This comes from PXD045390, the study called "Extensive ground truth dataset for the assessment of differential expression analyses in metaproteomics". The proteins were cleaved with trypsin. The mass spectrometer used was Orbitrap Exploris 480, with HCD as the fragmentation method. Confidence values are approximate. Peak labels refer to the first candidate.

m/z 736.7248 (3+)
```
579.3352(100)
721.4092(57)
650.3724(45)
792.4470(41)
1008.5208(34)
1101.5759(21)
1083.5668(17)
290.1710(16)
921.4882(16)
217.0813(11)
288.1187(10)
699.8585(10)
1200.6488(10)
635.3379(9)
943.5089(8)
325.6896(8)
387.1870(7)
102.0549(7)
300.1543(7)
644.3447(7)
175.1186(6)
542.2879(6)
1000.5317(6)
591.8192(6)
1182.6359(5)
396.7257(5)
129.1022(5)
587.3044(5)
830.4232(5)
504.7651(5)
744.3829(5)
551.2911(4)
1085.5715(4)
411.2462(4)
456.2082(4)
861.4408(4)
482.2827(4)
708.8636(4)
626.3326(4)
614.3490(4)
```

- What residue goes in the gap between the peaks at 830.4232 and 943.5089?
  A residue mass of 113.0841, that of leucine or isoleucine (L/I), matches the observed gap of 113.0857.

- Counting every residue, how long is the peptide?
  A total of 22 residues.

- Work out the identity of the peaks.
  175.1186 -> y1, 411.2462 -> y3, 482.2827 -> y4, 579.3352 -> y5, 290.1710 -> y5^2, 650.3724 -> y6, 325.6896 -> y6^2, 721.4092 -> y7, 792.4470 -> y8, 396.7257 -> y8^2, 921.4882 -> y9, 1008.5208 -> y10, 504.7651 -> y10^2, 300.1543 -> b3, 387.1870 -> b4, 587.3044 -> b6, 830.4232 -> b8, 943.5089 -> b9, 1000.5317 -> b10, 1101.5759 -> b11, 551.2911 -> b11^2, 1200.6488 -> b12, 644.3447 -> b13^2, 708.8636 -> b14^2, 744.3829 -> b15^2, 456.2082 -> b5-H2O, 1083.5668 -> b11-H2O, 542.2879 -> b11-H2O^2, 1182.6359 -> b12-H2O, 591.8192 -> b12-H2O^2, 635.3379 -> b13-H2O^2, 699.8585 -> b14-H2O^2, 217.0813 -> int. SE, 288.1187 -> int. SEA, 102.0549 -> immonium E

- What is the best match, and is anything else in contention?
  ADLSSLKDLGTVSEAAAPAHVR
Estimated probability: 0.99

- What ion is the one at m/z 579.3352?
  mz=579.3352; ion=y5; description=the last 5 residues (PAHVR), charge 1+

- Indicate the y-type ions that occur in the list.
  y1, y3, y4, y5, y6, y7, y8, y9 and y10.

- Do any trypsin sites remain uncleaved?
  missed=1; after K7.

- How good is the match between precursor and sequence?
  Theory gives m/z 736.7255; the error is then -0.9 ppm.